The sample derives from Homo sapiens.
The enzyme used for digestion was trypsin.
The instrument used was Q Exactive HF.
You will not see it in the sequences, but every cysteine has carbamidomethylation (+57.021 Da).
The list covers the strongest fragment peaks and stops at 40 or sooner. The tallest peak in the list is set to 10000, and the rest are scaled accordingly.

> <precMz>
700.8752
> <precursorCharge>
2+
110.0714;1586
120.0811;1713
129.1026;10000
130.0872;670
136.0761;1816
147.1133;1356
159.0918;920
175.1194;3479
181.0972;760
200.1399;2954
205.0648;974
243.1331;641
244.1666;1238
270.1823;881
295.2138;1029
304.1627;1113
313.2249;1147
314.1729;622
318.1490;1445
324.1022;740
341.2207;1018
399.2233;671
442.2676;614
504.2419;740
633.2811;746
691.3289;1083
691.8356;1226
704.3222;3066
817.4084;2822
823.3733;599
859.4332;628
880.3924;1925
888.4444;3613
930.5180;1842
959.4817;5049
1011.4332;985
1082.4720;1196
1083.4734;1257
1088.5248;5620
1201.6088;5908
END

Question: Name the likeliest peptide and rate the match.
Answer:
1. AKLEAAIAEAEER (0.99)

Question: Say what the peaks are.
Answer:
y1+: 175.1194
b2+: 200.1399
int LE: 243.1331
b3-H2O+: 295.2138
y2+: 304.1627
b3+: 313.2249
int LEA: 314.1729
b4+: 442.2676
y4+: 504.2419
y5+: 633.2811
y6+: 704.3222
y7+: 817.4084
y8+: 888.4444
y9+: 959.4817
y10+: 1088.5248
y11+: 1201.6088

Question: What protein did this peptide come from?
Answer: Keratin, type II cytoskeletal 7 (KRT7, P08729), residues 330 to 342.